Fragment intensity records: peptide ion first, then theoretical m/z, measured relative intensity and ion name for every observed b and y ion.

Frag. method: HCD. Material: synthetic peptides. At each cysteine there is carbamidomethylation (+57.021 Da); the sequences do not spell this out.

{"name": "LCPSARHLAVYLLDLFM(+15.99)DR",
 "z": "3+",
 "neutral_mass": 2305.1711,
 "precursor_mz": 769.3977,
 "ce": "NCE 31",
 "ions": [[1017.04, 999, "y17^2+"], [634.83, 406, "b11^2+"], [274.12, 401, "b2"], [553.30, 343, "b10^2+"], [925.44, 334, "y7"], [503.77, 304, "b9^2+"], [812.36, 298, "y6"], [691.37, 202, "b12^2+"], [1038.53, 155, "y8"], [1201.59, 151, "y9"], [175.12, 139, "y1"], [697.33, 138, "y5"], [468.25, 102, "b8^2+"], [584.25, 72, "y4"], [1105.59, 67, "b10"]]}

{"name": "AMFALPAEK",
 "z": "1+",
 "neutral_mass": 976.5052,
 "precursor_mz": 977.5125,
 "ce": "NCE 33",
 "ions": [[444.25, 999, "y4"], [350.15, 518, "b3"], [421.19, 272, "b4"], [203.08, 129, "b2"], [557.33, 107, "y5"], [276.16, 107, "y2"], [347.19, 88, "y3"], [147.11, 55, "y1"]]}

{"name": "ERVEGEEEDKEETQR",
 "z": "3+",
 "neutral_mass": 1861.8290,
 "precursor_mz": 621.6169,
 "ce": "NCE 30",
 "ions": [[662.31, 999, "y5"], [453.22, 546, "y7^2+"], [395.71, 509, "y6^2+"], [582.26, 508, "y9^2+"], [1073.44, 482, "b9"], [958.41, 428, "b8"], [533.27, 389, "y4"], [700.33, 373, "b6"], [829.37, 355, "b7"], [404.23, 256, "y3"], [790.41, 205, "y6"], [514.26, 195, "b4"], [175.12, 186, "y1"], [730.31, 145, "b12^2+"], [789.35, 132, "y13^2+"], [286.15, 103, "b5^2+"], [286.15, 103, "b2"]]}